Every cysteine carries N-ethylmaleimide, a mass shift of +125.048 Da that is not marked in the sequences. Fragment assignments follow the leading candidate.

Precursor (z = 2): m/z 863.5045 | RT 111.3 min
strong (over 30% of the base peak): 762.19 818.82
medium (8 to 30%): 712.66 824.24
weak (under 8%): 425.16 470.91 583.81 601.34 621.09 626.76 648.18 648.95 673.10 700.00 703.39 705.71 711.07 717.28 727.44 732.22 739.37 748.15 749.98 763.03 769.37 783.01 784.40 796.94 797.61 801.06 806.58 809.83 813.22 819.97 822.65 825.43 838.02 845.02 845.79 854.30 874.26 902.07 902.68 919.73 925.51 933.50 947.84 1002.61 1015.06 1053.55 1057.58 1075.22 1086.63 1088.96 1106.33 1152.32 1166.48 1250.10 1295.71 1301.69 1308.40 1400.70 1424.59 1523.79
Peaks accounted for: y6 673.10; y7 +Q 801.06; y13 1400.70; b4 425.16; b7 +QSA 711.07; b8 +L 824.24; b10 +TQ 1053.55; b11 +I 1166.48; b12 +E 1295.71; b13 +E 1424.59; b13^2 712.66; b14 +V 1523.79; b8+i 825.43
Peptide call: LLVVQSALTQIEEVLA
Confidence: 90%
Chemical formula: C78H136N18O25; Monoisotopic mass: 1724.9924 Da; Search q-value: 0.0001; Order not fixed by the main ion series: L1-V3, Q5-A7, L15-A16

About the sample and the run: Proteins were proteolysed with trypsin. Instrument and fragmentation method: Orbitrap Fusion Lumos, CID. Low-resolution MS/MS; allow 0.5 m/z on fragment masses.